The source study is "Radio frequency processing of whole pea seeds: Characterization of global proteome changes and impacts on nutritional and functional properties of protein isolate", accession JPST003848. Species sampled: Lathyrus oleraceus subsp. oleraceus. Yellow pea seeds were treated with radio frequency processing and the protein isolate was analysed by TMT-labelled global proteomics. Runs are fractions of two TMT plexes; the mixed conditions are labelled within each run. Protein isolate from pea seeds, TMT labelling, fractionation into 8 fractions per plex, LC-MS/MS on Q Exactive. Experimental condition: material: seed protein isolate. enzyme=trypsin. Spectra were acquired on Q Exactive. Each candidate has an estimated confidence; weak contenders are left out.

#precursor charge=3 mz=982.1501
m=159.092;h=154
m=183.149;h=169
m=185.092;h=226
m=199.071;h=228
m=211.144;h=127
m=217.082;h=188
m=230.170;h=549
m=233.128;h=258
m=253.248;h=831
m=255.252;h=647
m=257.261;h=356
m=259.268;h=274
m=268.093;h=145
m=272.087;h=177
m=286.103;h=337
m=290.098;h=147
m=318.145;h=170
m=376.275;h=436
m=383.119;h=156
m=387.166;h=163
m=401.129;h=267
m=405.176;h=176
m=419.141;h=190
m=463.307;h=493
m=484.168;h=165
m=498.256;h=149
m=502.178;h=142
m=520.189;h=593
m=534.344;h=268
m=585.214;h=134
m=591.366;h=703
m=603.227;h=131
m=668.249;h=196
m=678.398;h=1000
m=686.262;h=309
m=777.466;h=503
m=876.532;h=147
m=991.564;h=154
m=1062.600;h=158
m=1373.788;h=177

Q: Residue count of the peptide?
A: 27 residues in total.

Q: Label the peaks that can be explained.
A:
159.092 → imm. W
183.149 → int(PI-CO)
185.092 → int(SP)
199.071 → b2-H2O+
211.144 → int(PI)
217.082 → b2+
230.170 → tag ion
272.087 → int(SSD-H2O)
286.103 → b3-H2O+
290.098 → int(SSD)
318.145 → int(PYG)
376.275 → y1+
401.129 → b4-H2O+
405.176 → int(PYGS)
419.141 → b4+
463.307 → y2+
498.256 → int(PITAD)
502.178 → b5-H2O+
520.189 → b5+
534.344 → y3+
591.366 → y4+
603.227 → b6-H2O+
678.398 → y5+
777.466 → y6+
876.532 → y7+
991.564 → y8+
1062.600 → y9+
1373.788 → y12+

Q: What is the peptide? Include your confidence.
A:
1. [Acetyl]-SSSDTTTAPYGSWTSPITADVVSGASK[TMT6plex] [99%]

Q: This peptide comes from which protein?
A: Peptidase S9 prolyl oligopeptidase catalytic domain-containing protein (KIW84_054972, A0A9D4WX24, Pisum sativum), residues 72 to 98; the same sequence is also encoded elsewhere (other genes: 2).

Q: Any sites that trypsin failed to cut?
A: No missed cleavages.

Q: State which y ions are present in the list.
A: y1, y2, y3, y4, y5, y6, y7, y8, y9 and y12.

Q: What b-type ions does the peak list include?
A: b2, b4 and b5.